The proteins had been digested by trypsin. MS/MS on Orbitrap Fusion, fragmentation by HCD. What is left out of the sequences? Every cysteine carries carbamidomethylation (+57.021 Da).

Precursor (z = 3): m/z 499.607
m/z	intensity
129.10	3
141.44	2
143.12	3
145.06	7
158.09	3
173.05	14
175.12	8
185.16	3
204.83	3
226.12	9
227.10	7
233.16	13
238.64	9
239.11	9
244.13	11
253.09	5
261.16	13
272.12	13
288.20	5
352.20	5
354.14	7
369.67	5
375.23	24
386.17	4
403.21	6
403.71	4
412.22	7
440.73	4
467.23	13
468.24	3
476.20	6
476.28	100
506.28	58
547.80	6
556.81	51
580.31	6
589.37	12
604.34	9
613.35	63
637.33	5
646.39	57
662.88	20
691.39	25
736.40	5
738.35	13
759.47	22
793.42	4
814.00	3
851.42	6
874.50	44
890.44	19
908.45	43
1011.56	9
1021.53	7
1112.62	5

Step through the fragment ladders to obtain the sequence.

A neutral mass of 1495.799 Da follows from the precursor at m/z 499.607 with charge 3+.

y ions, from the C-terminus, starting at water plus a proton (19.018):
y1 175.12: +156.10 = R
y2 288.20: +113.08 = L/I
y3 375.23: +87.03 = S
y4 476.28: +101.05 = T
y5 589.37: +113.09 = L/I
y6 646.39: +57.02 = G
y7 759.47: +113.08 = L/I
y8 874.50: +115.03 = D
y9 1011.56: +137.06 = H
What remains between the final y ion and the whole peptide (MH+)? 485.25 = an unassigned stretch

b ladder, read from the N-terminal end, beginning with a proton (1.007):
b2 173.05: +172.04 = possibly D + G
b3 272.12: +99.07 = V
b 738.35: +466.23 = an unassigned stretch
b 851.42: +113.07 = L/I
b 908.45: +57.03 = G
b 1021.53: +113.08 = L/I

Given the precursor mass, the b ion at 272.12 and the y ion at 1011.56 break bonds that are 214.13 apart: possibly L/I + T

Reading, N- to C-terminus: [172.04]V[214.13]HDLGLTSLR (unresolved stretches are given as masses). I and L are not distinguished.

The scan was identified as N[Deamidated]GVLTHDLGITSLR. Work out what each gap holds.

172.04 = N[Deamidated]G (calculated 172.048)
214.13 = LT (calculated 214.132)
The whole peptide comes to 1495.799 Da, against 1495.799 measured.

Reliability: 0.99
Peak annotations: 476.28 [y4], 613.35 [y11++], 506.28 [y9++], 646.39 [y6], 556.81 [y10++], 874.50 [y8], 908.45 [b9], 691.39 [y13++], 375.23 [y3], 759.47 [y7], 662.88 [y12++], 890.44 [b9-H2O], 173.05 [b2], 272.12 [b3], 738.35 [b7], 467.23 [internal-LTHD], 589.37 [y5], 244.13 [a3], 239.11 [internal-TH], 1011.56 [y9], 238.64 [y4++], 604.34 [y11-H2O++], 175.12 [y1], 145.06 [a2], 354.14 [internal-THD], 1021.53 [b10], 547.80 [y10-H2O++], 851.42 [b8], 288.20 [y2], 369.67 [b7++], 253.09 [internal-HD], 352.20 [internal-LTH], 158.09 [y1-NH3]